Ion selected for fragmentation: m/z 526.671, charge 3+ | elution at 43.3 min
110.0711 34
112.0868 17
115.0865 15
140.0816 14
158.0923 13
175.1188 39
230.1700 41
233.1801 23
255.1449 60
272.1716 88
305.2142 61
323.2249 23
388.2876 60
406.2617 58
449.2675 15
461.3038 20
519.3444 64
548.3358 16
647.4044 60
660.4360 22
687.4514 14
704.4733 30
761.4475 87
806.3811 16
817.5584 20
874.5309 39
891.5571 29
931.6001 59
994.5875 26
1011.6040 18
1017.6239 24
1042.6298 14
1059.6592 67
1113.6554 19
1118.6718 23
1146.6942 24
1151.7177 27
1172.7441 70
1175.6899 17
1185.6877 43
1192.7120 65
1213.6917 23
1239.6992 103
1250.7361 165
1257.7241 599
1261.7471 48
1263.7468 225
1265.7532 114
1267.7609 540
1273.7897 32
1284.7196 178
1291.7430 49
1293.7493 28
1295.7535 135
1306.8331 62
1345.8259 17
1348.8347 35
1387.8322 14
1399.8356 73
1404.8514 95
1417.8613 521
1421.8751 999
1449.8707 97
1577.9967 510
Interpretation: [+304.2071]-TLQNLK[+304.2071]PR - strong, 90%
Modified residues: a TMTpro tag on the N-terminus and a TMTpro tag on K6; Calculated mass: 1576.9910 Da; Share of listed intensity explained: 23%; Bonds covered: 7 of 7; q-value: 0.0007; From protein: F-box protein 41 (Fbxo41, A0A0G2K9A9); Position in protein: 616-623; Species: Rattus norvegicus; Termini: one end was not made by the enzyme; Residues the ladder does not order: none
Fragment assignments:
immonium R-NH3 112.0868
y(1)-NH3 158.0923
y(1) 175.1188
y(2)-NH3 255.1449
y(2) 272.1716
cleaved tag 305.2142
b(1) 406.2617
b(2) 519.3444
b(3) 647.4044
y(3)-NH3 687.4514
y(3) 704.4733
b(4) 761.4475
y(4) 817.5584
b(5) 874.5309
y(5) 931.6001
y(6)-NH3 1042.6298
y(6) 1059.6592
y(7) 1172.7441
b(6) 1306.8331
precursor 1577.9967

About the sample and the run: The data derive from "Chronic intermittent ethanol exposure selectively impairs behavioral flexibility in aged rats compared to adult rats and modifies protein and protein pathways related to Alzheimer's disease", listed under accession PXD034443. The sample was sourced from Rattus norvegicus. Experimental condition: material: hippocampus; time: young adult (8 weeks old at start); tmt mix: ethanol gavage and water gavage rats; fraction: 19. The peptides result from digestion with trypsin. What were the spectra measured on? Q Exactive HF.